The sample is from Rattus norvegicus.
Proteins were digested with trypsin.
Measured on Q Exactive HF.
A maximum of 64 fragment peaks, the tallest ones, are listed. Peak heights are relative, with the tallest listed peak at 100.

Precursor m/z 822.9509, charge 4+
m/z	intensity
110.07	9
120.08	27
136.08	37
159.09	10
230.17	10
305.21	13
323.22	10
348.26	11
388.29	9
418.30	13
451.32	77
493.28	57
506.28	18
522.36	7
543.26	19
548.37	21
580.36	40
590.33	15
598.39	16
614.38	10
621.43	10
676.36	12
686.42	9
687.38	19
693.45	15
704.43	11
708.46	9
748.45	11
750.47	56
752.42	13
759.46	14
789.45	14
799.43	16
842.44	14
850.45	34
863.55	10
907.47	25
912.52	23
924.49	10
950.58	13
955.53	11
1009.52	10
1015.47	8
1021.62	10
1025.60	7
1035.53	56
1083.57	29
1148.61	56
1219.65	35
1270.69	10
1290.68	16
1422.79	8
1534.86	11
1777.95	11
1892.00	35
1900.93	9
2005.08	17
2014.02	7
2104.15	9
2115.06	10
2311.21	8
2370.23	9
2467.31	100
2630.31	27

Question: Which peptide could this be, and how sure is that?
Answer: {"(+304.21)-GMPPYGQLAASSLLSQQYAASLGLEK(+304.21)": "99%"}

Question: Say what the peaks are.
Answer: 451.32 is y_1 | 580.36 is y_2 | 693.45 is y_3 | 750.47 is y_4 | 863.55 is y_5 | 950.58 is y_6 | 1021.62 is y_7 | 493.28 is b_2 | 590.33 is b_3 | 687.38 is b_4 | 850.45 is b_5 | 907.47 is b_6 | 1035.53 is b_7 | 1148.61 is b_8 | 1219.65 is b_9 | 1290.68 is b_10 | 1777.95 is b_15 | 543.26 is int. PPYGQ | 136.08 is Y immonium | 305.21 is cleaved tag